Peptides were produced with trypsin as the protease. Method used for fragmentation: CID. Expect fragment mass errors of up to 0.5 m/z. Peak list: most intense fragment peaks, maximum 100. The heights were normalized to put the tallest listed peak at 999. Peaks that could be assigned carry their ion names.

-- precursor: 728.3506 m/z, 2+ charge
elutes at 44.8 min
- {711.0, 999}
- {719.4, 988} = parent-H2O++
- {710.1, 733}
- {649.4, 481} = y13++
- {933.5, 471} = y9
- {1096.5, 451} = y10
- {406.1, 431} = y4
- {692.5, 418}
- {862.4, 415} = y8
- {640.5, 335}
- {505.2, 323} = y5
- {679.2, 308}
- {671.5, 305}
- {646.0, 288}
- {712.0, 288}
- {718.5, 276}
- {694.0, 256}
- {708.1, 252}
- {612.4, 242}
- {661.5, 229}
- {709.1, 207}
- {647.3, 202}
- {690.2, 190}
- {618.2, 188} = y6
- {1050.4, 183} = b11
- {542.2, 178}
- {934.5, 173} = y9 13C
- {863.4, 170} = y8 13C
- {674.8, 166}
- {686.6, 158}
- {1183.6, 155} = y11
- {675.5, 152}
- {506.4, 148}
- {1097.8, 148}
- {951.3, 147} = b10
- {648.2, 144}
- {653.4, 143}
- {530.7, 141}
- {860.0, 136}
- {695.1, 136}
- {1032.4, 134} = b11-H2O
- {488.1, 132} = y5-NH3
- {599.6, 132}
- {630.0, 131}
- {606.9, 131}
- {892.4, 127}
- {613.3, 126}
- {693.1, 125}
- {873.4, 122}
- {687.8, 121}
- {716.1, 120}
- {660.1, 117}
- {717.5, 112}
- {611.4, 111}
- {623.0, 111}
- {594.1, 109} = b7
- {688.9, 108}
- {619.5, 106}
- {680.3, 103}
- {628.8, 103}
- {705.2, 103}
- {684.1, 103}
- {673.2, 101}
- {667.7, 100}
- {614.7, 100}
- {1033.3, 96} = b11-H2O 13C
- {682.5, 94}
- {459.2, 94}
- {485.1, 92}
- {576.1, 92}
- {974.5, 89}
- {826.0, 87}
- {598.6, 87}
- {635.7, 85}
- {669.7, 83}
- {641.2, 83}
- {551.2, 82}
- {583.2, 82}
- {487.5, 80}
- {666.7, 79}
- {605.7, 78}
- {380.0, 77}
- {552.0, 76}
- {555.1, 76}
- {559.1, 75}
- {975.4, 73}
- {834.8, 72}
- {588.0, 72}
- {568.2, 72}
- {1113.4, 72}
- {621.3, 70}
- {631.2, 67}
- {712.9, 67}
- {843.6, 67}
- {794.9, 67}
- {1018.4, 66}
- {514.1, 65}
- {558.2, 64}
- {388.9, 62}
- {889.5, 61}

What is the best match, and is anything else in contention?
1) ASGGSYADELVSTAK: 0.99

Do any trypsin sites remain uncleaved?
It has none.

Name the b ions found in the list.
b7, b10 and b11.